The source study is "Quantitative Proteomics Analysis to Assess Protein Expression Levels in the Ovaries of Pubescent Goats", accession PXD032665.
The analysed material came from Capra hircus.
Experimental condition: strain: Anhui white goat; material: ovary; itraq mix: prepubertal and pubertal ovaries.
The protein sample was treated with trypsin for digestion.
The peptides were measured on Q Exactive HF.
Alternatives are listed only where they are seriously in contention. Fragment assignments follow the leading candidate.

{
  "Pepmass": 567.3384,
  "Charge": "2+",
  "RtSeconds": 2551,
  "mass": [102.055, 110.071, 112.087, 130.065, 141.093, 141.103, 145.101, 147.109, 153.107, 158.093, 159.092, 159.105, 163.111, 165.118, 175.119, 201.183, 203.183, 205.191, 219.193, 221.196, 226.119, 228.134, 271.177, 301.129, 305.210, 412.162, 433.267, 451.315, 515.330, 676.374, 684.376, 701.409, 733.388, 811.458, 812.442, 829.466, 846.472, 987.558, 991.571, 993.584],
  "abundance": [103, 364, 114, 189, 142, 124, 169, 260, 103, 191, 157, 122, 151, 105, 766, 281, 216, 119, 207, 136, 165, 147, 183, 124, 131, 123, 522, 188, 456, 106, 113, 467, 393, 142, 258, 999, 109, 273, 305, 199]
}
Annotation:
m/z 175.119: y1
m/z 515.330: y5
m/z 701.409: y6
m/z 433.267: b1
m/z 676.374: b3
m/z 733.388: b4
m/z 846.472: b5
m/z 158.093: y1-NH3
m/z 271.177: y2-NH3
m/z 684.376: y6-NH3
m/z 829.466: b5-NH3
m/z 228.134: int. GGL
m/z 301.129: int. WGG
m/z 112.087: imm. R-NH3
m/z 159.092: imm. W
m/z 305.210: intact tag
Shortlist:
#1 [+304.2054]-QWGGLLR (confident, 98%)
Modifications: an iTRAQ 8-plex tag on the N-terminus | Chemical formula: C45[13C]7H84N15[15N]O12 | Theoretical neutral mass: 1132.6660 Da | Bond coverage: 6 of 6 | Species: Capra hircus | Measured neutral mass: 1132.662 Da